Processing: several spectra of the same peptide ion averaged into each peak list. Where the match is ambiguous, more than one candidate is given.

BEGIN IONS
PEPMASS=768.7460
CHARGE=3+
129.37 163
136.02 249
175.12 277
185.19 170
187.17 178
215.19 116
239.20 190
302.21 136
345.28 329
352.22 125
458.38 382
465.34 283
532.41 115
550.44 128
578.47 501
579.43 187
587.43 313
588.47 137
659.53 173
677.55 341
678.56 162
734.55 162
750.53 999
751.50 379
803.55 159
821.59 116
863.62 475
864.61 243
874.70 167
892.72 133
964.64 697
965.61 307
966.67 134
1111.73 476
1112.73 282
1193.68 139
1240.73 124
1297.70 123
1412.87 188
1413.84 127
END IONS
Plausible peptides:
#1 HTLLLVGSAN(+0.98)GEFTLYEIGLR (confidence 0.99)
Explained peaks:
m/z 136.02: immonium Y
m/z 175.12: y1
m/z 239.20: b2
m/z 345.28: y3
m/z 352.22: b3
m/z 458.38: y4
m/z 465.34: b4
m/z 550.44: a5
m/z 578.47: b5
m/z 579.43: b5 isotope
m/z 587.43: y5
m/z 588.47: y5 isotope
m/z 659.53: b6-H2O
m/z 677.55: b6
m/z 678.56: b6 isotope
m/z 734.55: b7
m/z 750.53: y6
m/z 751.50: y6 isotope
m/z 803.55: b8-H2O
m/z 821.59: b8
m/z 863.62: y7
m/z 864.61: y7 isotope
m/z 874.70: b9-H2O
m/z 892.72: b9
m/z 964.64: y8
m/z 965.61: y8 isotope
m/z 1111.73: y9
m/z 1112.73: y9 isotope
m/z 1193.68: b12
m/z 1240.73: y10
m/z 1297.70: y11
m/z 1412.87: y12
m/z 1413.84: y12 isotope

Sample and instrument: Organism of origin: Zea mays. These are HCD spectra. Fragment masses are of low resolution, good to about 0.5 m/z.